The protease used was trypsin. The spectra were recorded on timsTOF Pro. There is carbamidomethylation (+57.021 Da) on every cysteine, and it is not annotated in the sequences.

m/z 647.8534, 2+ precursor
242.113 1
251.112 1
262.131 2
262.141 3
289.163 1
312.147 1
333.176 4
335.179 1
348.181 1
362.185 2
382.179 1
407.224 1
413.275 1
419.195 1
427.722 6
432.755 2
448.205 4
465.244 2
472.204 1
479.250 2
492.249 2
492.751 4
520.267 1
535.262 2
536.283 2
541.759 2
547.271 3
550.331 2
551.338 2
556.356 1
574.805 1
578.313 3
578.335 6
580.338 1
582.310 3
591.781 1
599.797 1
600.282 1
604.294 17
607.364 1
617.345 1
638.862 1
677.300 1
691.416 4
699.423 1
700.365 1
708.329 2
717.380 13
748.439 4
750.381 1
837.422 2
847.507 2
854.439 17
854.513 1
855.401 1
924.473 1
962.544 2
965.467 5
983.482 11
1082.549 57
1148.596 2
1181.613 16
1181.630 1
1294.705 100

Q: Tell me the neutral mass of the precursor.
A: With 1.00728 as the proton mass, (m/z − 1.00728) × 2 = 1293.692 Da.

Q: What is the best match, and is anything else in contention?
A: IVVEHLGVDADK
Estimated confidence: 0.99

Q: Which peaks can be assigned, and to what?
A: y2 262.141; y3 333.176; y8^2+ 427.722; y4 448.205; int. VVEH 465.244; y9^2+ 492.249; y5 547.271; b11^2+ 574.805; b5 578.335; y11-H2O^2+ 582.310; y6 604.294; b6 691.416; y7 717.380; b7 748.439; y8-NH3 837.422; b8 847.507; y8 854.439; b9 962.544; y9-H2O 965.467; y9 983.482; y10 1082.549; b11 1148.596; y11 1181.613; parent 1294.705

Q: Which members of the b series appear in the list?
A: b5, b6, b7, b8, b9 and b11.